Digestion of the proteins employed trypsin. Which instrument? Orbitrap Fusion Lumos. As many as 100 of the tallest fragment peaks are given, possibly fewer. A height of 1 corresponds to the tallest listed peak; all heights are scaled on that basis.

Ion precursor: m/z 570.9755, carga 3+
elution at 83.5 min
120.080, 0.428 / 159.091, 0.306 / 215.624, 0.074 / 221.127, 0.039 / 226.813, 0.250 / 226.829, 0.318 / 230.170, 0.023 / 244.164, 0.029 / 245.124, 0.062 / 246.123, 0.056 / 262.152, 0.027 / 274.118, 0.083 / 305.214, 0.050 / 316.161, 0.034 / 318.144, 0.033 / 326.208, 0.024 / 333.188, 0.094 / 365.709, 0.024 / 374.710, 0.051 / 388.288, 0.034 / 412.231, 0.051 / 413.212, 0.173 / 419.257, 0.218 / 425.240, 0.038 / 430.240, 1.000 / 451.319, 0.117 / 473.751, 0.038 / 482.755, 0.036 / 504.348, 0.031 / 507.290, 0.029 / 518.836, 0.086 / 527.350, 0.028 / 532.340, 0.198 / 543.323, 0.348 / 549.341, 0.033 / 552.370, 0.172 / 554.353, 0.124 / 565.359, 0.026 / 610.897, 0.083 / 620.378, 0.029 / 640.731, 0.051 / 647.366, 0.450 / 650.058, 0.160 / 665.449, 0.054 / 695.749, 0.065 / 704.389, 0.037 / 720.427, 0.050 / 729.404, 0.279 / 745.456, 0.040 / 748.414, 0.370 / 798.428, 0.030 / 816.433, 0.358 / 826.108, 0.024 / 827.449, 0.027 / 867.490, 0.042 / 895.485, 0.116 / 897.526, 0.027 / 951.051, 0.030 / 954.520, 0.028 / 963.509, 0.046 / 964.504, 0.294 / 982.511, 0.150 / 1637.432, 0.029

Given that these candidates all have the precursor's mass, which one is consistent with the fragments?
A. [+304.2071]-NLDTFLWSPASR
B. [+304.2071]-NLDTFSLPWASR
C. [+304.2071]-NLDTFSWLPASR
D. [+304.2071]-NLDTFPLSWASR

Option C, [+304.2071]-NLDTFSWLPASR. Matched b and y ion counts: 11 for A, 11 for B, 14 for C and 9 for D.

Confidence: 99%
Matched peaks:
120.080	imm. F
159.091	imm. W
215.624	y4++
245.124	y2-NH3
246.123	SW-CO internal
262.152	y2
274.118	SW internal
305.214	cleaved tag
316.161	y3-NH3
333.188	y3
412.231	y4-H2O
413.212	y4-NH3
419.257	b1
430.240	y4
504.348	a2
532.340	b2
543.323	y5
647.366	b3
729.404	y6
748.414	b4
798.428	y7-H2O
816.433	y7
867.490	a5
895.485	b5
954.520	a6
963.509	y8
964.504	b6-H2O
982.511	b6